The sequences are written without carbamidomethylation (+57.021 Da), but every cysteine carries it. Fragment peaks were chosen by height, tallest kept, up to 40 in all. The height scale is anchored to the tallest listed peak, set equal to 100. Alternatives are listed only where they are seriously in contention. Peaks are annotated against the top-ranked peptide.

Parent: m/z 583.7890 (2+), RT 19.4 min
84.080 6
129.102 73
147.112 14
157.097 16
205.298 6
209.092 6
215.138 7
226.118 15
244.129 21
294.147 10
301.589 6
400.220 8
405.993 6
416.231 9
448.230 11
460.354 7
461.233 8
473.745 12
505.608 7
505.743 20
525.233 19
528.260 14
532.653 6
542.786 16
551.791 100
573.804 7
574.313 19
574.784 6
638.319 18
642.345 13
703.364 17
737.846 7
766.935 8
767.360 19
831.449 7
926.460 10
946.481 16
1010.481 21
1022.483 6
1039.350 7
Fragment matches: 147.112 -> y_1 +K; 294.147 -> y_2 +M(ox); 525.233 -> y_5 +GSS; 638.319 -> y_6 +L; 767.360 -> y_7 +E; 448.230 -> y_8 2+ +K; 1010.481 -> y_9 +D; 505.743 -> y_9 2+; 157.097 -> b_2 +GV; 400.220 -> b_4 +DK; 642.345 -> b_6 +EL; 461.233 -> y_5-CH4SO; 703.364 -> y_7-CH4SO; 416.231 -> y_8-CH4SO 2+; 946.481 -> y_9-CH4SO; 473.745 -> y_9-CH4SO 2+; 129.102 -> a_2; 244.129 -> a_3; 551.791 -> prec-CH4SO 2+; 574.784 -> prec-H2O 2+; 84.080 -> imm K-NH3
Likeliest peptide: GVDKELGSSM(ox)K
How sure: 0.99
Formula: C47H83N13O19S; Precursor error: -1.2 ppm; Cleavages seen: 7 of 10; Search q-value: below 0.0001; Observed mass: 1165.563 Da

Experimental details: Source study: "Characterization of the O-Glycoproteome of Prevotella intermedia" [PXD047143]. Taxonomy: Prevotella intermedia ATCC 25611 = DSM 20706. Sample conditions: strain: ATCC 25611. Peptides were produced with trypsin as the protease. MS used: Orbitrap Fusion Lumos.